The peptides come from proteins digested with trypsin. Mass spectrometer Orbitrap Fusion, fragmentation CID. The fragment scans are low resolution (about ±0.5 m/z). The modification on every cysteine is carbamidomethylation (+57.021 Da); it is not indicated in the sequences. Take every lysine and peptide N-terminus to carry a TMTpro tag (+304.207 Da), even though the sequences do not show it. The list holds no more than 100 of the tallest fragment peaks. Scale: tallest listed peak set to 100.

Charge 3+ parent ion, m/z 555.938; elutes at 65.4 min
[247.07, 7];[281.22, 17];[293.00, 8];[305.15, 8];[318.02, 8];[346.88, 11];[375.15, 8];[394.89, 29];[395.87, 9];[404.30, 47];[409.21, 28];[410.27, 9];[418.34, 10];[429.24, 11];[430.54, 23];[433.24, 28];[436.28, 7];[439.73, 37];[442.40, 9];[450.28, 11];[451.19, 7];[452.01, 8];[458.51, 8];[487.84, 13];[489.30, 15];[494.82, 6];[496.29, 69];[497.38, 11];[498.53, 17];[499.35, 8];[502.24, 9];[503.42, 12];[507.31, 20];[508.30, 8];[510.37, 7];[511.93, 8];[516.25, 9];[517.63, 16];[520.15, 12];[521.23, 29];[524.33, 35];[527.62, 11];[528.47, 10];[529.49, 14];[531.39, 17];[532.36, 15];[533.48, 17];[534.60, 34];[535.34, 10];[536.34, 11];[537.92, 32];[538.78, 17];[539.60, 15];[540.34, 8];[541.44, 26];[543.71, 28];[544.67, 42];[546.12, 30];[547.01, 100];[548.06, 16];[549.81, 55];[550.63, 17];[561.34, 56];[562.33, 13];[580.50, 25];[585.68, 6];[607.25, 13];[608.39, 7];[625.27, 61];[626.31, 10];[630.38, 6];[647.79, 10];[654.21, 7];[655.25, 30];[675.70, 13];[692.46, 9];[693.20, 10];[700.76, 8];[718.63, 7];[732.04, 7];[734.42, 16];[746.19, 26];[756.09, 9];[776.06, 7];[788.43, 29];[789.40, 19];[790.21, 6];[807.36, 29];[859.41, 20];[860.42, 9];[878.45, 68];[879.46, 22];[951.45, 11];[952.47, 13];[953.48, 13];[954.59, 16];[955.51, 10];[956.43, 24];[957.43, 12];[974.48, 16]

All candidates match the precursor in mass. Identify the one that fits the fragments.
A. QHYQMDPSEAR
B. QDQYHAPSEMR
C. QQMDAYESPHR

Answer: C
The number of matched b and y ions is 4 for A, 4 for B and 15 for C.

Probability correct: 0.99
Fragment matches: 496.29 y4 | 878.45 b5 | 625.27 y5 | 561.34 b2 | 404.30 b4^2 | 439.73 b5^2 | 521.23 b6^2 | 394.89 y6^2 | 807.36 b4 | 788.43 y6 | 433.24 b1 | 409.21 y3 | 879.46 b5+i | 859.41 y7 | 974.48 y8 | 562.33 b2+i | 487.84 y8^2 | 497.38 y4+i | 626.31 y5+i | 410.27 y3+i | 692.46 b3 | 860.42 y7+i | 585.68 b7^2